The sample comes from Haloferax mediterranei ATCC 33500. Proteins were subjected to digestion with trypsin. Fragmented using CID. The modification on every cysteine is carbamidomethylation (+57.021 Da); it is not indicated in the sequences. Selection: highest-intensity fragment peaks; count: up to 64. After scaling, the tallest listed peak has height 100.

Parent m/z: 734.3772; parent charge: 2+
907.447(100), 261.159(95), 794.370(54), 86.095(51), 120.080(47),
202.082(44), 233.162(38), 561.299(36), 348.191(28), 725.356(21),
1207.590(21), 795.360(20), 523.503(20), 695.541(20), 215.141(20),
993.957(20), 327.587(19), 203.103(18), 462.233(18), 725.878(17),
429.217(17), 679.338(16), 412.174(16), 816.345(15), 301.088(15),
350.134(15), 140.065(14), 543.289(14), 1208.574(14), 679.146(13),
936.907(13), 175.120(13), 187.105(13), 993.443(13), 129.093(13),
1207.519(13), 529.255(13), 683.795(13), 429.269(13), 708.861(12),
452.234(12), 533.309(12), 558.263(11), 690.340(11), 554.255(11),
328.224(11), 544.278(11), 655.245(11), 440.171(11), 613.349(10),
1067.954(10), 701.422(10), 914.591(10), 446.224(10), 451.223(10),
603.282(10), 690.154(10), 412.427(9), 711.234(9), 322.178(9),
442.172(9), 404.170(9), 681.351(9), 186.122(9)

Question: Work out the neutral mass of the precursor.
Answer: With 1.00728 as the proton mass, (m/z − 1.00728) × 2 = 1466.740 Da.

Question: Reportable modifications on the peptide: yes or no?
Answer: None to report.

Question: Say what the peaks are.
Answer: 907.447 -> y7, 261.159 -> b2, 794.370 -> y6, 86.095 -> Imm-L/I, 120.080 -> Imm-F, 202.082 -> int(SN), 233.162 -> a2, 561.299 -> b5, 348.191 -> b3, 1207.590 -> y10, 462.233 -> b4, 679.338 -> y5, 543.289 -> b5-H2O, 175.120 -> y1, 533.309 -> a5, 544.278 -> b5-NH3, 451.223 -> y3

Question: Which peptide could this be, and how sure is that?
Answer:
* FLSNVLDVEEFR: confident, 99%

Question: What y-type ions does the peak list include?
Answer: y1, y3, y5, y6, y7 and y10.

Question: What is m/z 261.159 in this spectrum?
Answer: m/z 261.159 = b2; the first 2 residues (FL), charge 1+.